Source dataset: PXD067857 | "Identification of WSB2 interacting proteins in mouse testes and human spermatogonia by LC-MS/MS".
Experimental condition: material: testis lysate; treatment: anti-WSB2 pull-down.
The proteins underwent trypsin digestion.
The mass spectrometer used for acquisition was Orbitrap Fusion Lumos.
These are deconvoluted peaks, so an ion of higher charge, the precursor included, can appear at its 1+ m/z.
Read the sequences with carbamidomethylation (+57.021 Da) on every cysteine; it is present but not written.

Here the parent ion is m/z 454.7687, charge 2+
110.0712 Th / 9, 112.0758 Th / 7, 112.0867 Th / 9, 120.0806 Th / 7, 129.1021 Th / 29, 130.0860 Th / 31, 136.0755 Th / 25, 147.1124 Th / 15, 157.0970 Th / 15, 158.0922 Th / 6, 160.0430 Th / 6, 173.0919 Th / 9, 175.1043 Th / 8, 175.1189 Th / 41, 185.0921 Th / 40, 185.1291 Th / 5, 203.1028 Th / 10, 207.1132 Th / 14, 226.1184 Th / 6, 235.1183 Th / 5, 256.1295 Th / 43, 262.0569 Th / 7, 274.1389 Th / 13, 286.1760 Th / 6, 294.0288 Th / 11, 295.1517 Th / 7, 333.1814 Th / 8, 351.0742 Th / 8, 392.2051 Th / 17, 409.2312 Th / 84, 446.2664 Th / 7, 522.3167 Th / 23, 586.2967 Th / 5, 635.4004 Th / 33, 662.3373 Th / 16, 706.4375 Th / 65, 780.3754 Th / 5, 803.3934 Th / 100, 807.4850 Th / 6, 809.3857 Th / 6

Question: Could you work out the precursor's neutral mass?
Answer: Applying (m/z − 1.00728) × 2 yields 907.523 Da.

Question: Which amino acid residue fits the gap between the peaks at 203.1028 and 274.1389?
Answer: The distance between the peaks is 71.0361, which fits the residue mass of alanine (A), 71.0371.

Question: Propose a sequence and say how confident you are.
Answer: TTALIPHR (99%)

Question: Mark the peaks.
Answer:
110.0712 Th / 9 H immonium, 112.0758 Th / 7 unknown, 112.0867 Th / 9 R-NH3 immonium, 120.0806 Th / 7 unknown, 129.1021 Th / 29 unknown, 130.0860 Th / 31 unknown, 136.0755 Th / 25 unknown, 147.1124 Th / 15 unknown, 157.0970 Th / 15 unknown, 158.0922 Th / 6 y1-NH3, 160.0430 Th / 6 unknown, 173.0919 Th / 9 internal TA, 175.1043 Th / 8 unknown, 175.1189 Th / 41 y1, 185.0921 Th / 40 b2-H2O, 185.1291 Th / 5 internal AL, 203.1028 Th / 10 b2, 207.1132 Th / 14 unknown, 226.1184 Th / 6 unknown, 235.1183 Th / 5 internal PH, 256.1295 Th / 43 b3-H2O, 262.0569 Th / 7 unknown, 274.1389 Th / 13 b3, 286.1760 Th / 6 internal TAL, 294.0288 Th / 11 unknown, 295.1517 Th / 7 y2-NH3, 333.1814 Th / 8 unknown, 351.0742 Th / 8 unknown, 392.2051 Th / 17 y3-NH3, 409.2312 Th / 84 y3, 446.2664 Th / 7 unknown, 522.3167 Th / 23 y4, 586.2967 Th / 5 unknown, 635.4004 Th / 33 y5, 662.3373 Th / 16 unknown, 706.4375 Th / 65 y6, 780.3754 Th / 5 unknown, 803.3934 Th / 100 unknown, 807.4850 Th / 6 y7, 809.3857 Th / 6 unknown

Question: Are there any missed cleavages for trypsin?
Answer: No site was missed.

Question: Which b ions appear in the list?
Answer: b2 and b3.

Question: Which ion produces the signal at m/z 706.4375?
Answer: m/z 706.4375 represents y6, namely the last 6 residues (ALIPHR), charge 1+.